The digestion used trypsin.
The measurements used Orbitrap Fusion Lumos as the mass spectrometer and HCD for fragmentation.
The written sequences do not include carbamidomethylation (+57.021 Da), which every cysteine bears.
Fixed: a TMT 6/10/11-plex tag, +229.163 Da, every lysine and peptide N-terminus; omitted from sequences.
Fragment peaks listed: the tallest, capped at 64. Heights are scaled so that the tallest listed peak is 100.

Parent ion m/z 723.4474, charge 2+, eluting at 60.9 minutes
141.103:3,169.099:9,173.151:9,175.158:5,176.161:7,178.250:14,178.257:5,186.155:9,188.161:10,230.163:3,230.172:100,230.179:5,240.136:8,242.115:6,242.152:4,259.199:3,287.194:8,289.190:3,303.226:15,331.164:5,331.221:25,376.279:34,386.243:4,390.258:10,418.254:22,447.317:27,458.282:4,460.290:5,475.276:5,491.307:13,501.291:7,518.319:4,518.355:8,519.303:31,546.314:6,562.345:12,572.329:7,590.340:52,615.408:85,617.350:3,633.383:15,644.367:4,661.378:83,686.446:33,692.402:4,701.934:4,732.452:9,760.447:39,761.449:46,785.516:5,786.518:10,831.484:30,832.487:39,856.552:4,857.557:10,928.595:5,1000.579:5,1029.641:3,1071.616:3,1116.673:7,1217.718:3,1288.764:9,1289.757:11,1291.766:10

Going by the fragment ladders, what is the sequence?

Precursor m/z 723.4474, charge 2+, neutral mass 1444.880 Da.

The y series is read from the C-terminus and starts from water plus a proton (19.018):
y1 376.279: +357.261 = K(+229.16)
y2 447.317: +71.038 = A
y3 518.355: +71.038 = A
y4 615.408: +97.053 = P
y5 686.446: +71.038 = A
y6 785.516: +99.070 = V
y7 856.552: +71.036 = A
From the end of the y ladder to the whole peptide (MH+): 589.34 = a gap (residues unknown)

b-ion ladder, read starting at the N-terminus, from a single proton (1.007):
b1 331.221: +330.214 = T with the terminal +229.16
b2 418.254: +87.033 = S
b3 519.303: +101.049 = T
b4 590.340: +71.037 = A
b5 661.378: +71.038 = A
b6 760.447: +99.069 = V
b7 831.484: +71.037 = A

TSTAAVAPAAK is the matched peptide, and its calculated mass is 1444.866 Da.

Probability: 0.99
Peak annotations:
376.279 y1
447.317 y2
518.355 y3
615.408 y4
686.446 y5
785.516 y6
856.552 y7
331.221 b1
418.254 b2
519.303 b3
590.340 b4
661.378 b5
760.447 b6
831.484 b7
501.291 b3-H2O
572.329 b4-H2O
303.226 a1
390.258 a2
491.307 a3
562.345 a4
633.383 a5
732.452 a6
141.103 internal-AP-CO
169.099 internal-AP
240.136 internal-APA
242.152 internal-AAV
331.164 internal-STAA
230.172 cleaved tag